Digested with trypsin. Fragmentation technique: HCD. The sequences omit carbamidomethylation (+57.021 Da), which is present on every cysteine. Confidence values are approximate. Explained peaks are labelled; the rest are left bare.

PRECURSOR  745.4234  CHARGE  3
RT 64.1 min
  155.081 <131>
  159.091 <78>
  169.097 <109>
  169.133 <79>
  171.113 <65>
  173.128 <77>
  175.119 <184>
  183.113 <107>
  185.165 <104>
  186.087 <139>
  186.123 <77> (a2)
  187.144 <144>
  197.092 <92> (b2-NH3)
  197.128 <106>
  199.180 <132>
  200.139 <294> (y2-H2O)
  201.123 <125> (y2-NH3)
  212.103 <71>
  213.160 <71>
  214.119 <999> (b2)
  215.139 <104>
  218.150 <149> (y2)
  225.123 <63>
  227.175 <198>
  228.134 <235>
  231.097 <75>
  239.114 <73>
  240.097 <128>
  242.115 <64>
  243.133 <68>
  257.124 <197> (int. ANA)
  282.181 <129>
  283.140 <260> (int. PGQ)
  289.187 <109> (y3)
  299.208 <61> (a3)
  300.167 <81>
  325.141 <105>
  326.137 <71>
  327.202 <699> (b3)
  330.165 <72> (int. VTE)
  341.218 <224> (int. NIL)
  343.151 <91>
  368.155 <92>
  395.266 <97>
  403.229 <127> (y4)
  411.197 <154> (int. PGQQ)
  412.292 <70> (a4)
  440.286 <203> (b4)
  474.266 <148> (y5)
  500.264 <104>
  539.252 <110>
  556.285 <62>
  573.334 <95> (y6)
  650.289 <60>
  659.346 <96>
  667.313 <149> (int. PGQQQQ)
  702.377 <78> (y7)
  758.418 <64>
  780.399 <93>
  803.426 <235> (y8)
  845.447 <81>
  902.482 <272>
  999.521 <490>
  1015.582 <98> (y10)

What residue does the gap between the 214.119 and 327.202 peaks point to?
The distance between the peaks is 113.083, which fits the residue mass of leucine or isoleucine (L/I), 113.084.

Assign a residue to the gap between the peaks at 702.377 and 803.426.
They sit 101.049 apart, and that matches threonine (T) (residue mass 101.048).

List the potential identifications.
- VNILLPGQQQQLVTEVANAAK	0.99

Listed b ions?
b2, b3 and b4.